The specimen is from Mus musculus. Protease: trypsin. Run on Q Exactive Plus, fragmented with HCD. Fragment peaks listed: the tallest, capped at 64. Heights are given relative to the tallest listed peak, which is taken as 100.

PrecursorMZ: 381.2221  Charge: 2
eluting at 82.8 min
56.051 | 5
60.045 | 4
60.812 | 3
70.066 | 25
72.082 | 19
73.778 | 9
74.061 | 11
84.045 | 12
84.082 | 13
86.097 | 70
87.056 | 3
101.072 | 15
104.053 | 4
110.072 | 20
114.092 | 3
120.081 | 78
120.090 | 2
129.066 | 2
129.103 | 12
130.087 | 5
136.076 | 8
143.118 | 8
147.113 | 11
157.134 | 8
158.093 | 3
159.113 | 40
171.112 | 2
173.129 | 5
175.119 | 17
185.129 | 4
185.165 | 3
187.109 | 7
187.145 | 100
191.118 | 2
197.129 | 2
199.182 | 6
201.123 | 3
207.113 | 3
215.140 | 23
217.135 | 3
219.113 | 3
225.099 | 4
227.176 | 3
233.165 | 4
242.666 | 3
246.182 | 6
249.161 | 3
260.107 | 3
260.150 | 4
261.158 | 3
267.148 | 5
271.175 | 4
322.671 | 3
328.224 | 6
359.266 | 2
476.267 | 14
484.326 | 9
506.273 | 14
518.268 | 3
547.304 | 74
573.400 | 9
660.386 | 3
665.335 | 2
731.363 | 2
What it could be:
* TLAGMLR [confident]
Molecular formula: C32H60N10O9S
Source protein: Protein CIP2A (Cip2a, Q8BWY9)
Position in protein: 676-682
Protein's organism: Mus musculus
Fragment matches:
56.051 | 5 [?]
60.045 | 4 [?]
60.812 | 3 [?]
70.066 | 25 [?]
72.082 | 19 [?]
73.778 | 9 [?]
74.061 | 11 [a1]
84.045 | 12 [?]
84.082 | 13 [?]
86.097 | 70 [imm(L/I)]
87.056 | 3 [?]
101.072 | 15 [internal AG-CO]
104.053 | 4 [imm(M)]
110.072 | 20 [?]
114.092 | 3 [?]
120.081 | 78 [?]
120.090 | 2 [?]
129.066 | 2 [internal AG]
129.103 | 12 [?]
130.087 | 5 [?]
136.076 | 8 [?]
143.118 | 8 [?]
147.113 | 11 [?]
157.134 | 8 [internal LA-CO]
158.093 | 3 [y1-NH3]
159.113 | 40 [?]
171.112 | 2 [?]
173.129 | 5 [?]
175.119 | 17 [y1]
185.129 | 4 [internal LA]
185.165 | 3 [?]
187.109 | 7 [?]
187.145 | 100 [a2]
191.118 | 2 [?]
197.129 | 2 [b2-H2O]
199.182 | 6 [?]
201.123 | 3 [?]
207.113 | 3 [?]
215.140 | 23 [b2]
217.135 | 3 [?]
219.113 | 3 [?]
225.099 | 4 [?]
227.176 | 3 [?]
233.165 | 4 [?]
242.666 | 3 [?]
246.182 | 6 [?]
249.161 | 3 [?]
260.107 | 3 [internal AGM]
260.150 | 4 [?]
261.158 | 3 [?]
267.148 | 5 [?]
271.175 | 4 [y2-NH3]
322.671 | 3 [?]
328.224 | 6 [?]
359.266 | 2 [?]
476.267 | 14 [y4]
484.326 | 9 [?]
506.273 | 14 [?]
518.268 | 3 [?]
547.304 | 74 [y5]
573.400 | 9 [?]
660.386 | 3 [y6]
665.335 | 2 [?]
731.363 | 2 [?]